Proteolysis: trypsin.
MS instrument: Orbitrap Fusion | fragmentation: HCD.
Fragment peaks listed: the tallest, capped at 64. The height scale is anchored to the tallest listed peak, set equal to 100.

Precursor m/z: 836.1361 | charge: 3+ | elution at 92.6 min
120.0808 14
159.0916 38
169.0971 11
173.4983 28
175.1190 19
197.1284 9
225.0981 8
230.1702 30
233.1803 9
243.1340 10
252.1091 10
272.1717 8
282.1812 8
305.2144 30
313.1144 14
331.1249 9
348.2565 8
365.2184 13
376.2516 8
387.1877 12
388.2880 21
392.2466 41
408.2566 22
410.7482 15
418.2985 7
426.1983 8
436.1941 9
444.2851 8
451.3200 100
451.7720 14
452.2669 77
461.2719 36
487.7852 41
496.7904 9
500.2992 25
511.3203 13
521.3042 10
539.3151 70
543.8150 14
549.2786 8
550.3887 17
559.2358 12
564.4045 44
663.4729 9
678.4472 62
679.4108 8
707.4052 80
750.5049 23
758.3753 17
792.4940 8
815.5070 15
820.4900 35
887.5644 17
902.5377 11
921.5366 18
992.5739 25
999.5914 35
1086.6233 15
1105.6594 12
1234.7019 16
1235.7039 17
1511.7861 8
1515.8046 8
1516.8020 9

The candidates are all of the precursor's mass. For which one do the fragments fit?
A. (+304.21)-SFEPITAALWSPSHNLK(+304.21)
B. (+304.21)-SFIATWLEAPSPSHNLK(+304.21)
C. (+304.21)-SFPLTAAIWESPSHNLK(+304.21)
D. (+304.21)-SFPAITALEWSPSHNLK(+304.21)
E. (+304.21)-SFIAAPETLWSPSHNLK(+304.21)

D - (+304.21)-SFPAITALEWSPSHNLK(+304.21). The b and y ions that match come to 14 for A, 13 for B, 16 for C, 19 for D and 14 for E.

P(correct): 0.99
Interpreted peaks:
- 451.3200: y1
- 564.4045: y2
- 678.4472: y3
- 815.5070: y4
- 408.2566: y4²⁺
- 902.5377: y5
- 451.7720: y5²⁺
- 999.5914: y6
- 500.2992: y6²⁺
- 1086.6233: y7
- 543.8150: y7²⁺
- 392.2466: b1
- 539.3151: b2
- 707.4052: b4
- 820.4900: b5
- 921.5366: b6
- 992.5739: b7
- 1105.6594: b8
- 1234.7019: b9
- 521.3042: b2-H2O
- 511.3203: a2
- 679.4108: a4
- 792.4940: a5
- 169.0971: int(PA)
- 225.0981: int(SH)
- 243.1340: int(LE)
- 252.1091: int(HN)
- 282.1812: int(PAI)
- 436.1941: int(PSHN)
- 549.2786: int(PSHNL)
- 120.0808: imm(F)
- 159.0916: imm(W)
- 305.2144: tag ion
- 1235.7039: b9+i